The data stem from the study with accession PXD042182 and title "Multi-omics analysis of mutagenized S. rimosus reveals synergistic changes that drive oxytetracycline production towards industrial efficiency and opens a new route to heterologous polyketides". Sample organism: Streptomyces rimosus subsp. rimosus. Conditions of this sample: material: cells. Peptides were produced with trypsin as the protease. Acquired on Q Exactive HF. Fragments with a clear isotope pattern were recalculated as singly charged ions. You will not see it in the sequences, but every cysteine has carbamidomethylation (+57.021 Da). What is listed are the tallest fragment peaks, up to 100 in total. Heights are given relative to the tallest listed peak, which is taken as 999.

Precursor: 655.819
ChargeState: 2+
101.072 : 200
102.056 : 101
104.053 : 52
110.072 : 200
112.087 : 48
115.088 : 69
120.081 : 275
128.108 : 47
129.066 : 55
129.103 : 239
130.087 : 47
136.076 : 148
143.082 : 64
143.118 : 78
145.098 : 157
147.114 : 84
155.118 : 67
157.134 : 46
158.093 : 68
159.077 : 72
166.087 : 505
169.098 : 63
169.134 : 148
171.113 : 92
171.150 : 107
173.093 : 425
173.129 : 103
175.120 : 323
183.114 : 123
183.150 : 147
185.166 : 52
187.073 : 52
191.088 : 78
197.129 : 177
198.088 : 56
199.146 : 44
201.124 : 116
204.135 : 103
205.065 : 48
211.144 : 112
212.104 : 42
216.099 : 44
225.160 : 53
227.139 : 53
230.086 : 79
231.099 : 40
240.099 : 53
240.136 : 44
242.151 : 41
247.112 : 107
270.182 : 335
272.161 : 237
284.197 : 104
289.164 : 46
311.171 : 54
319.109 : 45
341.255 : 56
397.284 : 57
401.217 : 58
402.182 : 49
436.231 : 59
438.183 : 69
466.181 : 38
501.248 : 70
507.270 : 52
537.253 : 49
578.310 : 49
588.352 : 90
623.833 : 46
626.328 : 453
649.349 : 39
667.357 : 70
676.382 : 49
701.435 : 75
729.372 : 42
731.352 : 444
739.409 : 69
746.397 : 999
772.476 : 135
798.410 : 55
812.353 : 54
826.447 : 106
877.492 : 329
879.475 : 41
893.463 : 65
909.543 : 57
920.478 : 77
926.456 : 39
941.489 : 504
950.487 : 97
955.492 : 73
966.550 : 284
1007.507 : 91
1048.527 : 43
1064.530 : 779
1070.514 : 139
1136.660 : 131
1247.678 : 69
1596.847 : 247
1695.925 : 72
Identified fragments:
- immonium M, 104.05
- immonium R-NH3, 112.09
- immonium F, 120.08
- y1-NH3, 158.09
- y1, 175.12
- b2-CH4SO, 183.11
- b3-CH4SO, 240.14
- b2, 247.11
- y3, 289.16
- internal PAAA, 311.17
- internal M[Oxidation]GGG, 319.11
- y4, 436.23
- b6-CH4SO, 501.25
- y5, 507.27
- y6, 578.31
- y7, 649.35
- y8-NH3, 729.37
- y8, 746.40
- y9, 893.46
- y10, 950.49
- y11, 1007.51
- y12, 1064.53
Proposed peptide: VM[Oxidation]GGGFPAAAFGGR 0.99
Modifications: oxidation on M2
Monoisotopic mass: 1309.6237 Da
Bonds covered: 11 of 13
Source protein: Glutamate-1-semialdehyde 2,1-aminomutase (hemL2, A0ABY3Z3R8)
Observed mass: 1309.623 Da